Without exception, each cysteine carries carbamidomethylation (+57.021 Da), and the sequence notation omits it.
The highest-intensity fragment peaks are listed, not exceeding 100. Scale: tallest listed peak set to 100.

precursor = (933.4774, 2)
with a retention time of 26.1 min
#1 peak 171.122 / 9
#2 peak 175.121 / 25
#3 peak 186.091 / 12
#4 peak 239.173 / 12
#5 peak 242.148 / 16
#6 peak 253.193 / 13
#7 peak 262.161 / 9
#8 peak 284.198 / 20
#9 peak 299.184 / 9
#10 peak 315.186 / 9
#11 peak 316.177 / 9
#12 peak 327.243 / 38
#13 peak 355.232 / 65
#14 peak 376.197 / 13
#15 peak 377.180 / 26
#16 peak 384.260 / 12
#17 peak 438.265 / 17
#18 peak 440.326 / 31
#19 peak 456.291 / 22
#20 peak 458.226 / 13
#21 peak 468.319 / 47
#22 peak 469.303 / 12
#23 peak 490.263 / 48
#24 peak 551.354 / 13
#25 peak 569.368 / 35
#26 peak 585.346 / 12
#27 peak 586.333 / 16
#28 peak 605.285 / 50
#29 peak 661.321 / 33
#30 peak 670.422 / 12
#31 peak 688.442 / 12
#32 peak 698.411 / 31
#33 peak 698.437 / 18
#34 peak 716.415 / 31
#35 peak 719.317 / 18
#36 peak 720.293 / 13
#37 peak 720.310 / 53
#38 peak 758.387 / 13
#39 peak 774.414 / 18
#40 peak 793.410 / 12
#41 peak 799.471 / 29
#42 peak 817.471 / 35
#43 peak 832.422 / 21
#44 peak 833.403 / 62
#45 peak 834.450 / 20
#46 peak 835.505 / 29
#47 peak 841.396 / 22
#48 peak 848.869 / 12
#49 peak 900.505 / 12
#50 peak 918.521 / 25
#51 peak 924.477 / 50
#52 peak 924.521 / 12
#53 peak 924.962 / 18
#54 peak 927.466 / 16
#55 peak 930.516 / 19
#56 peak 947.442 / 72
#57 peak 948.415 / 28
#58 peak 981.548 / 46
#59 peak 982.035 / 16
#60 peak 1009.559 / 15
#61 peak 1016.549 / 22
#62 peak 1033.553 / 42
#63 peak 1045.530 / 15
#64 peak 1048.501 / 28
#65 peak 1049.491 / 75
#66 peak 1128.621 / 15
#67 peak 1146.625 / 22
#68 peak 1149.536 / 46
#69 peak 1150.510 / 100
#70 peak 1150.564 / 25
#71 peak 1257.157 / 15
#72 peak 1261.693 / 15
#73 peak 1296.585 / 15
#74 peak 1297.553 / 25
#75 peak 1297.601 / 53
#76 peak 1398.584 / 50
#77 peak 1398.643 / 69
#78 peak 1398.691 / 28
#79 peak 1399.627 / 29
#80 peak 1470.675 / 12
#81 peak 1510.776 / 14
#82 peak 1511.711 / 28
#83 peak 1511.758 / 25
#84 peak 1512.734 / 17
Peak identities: {"175.121": "y1 +R", "377.180": "y3 +SD", "490.263": "y4 +L", "605.285": "y5 +D", "720.310": "y6 +N[Deamidated]", "833.403": "y7 +L", "948.415": "y8 +D", "1049.491": "y9 +T", "1150.510": "y10 +T", "1297.601": "y11 +F", "1398.643": "y12 +T", "1511.711": "y13 +L", "841.396": "y15++ +GL", "242.148": "b3 +ALG", "355.232": "b4 +L", "468.319": "b5 +L", "569.368": "b6 +T", "716.415": "b7 +F", "817.471": "b8 +T", "918.521": "b9 +T", "1033.553": "b10 +D", "1146.625": "b11 +L", "1261.693": "b12 +N[Deamidated]", "832.422": "y15-H2O++", "551.354": "b6-H2O", "698.411": "b7-H2O", "799.471": "b8-H2O", "900.505": "b9-H2O", "1128.621": "b11-H2O", "327.243": "a4", "440.326": "a5", "688.442": "a7", "924.477": "precursor-H2O++", "924.962": "precursor-NH3++", "284.198": "int. LGL", "1399.627": "y12 isotope", "1512.734": "y13 isotope"}
Best hit: ALGLLTFTTDLN[Deamidated]DLSDR
Conf.: 0.99
Alternatives: nothing close
Mods: deamidation on N12
Chemical formula: C81H132N20O30
Calculated monoisotopic mass: 1864.9418 Da
Precursor error: -0.8 ppm
Matched intensity: 59%
Bond coverage: 14 of 16
Order not shown by the fragments: A1-L2, S15-D16

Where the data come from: For digestion, trypsin was used. Acquisition instrument: TripleTOF 5600.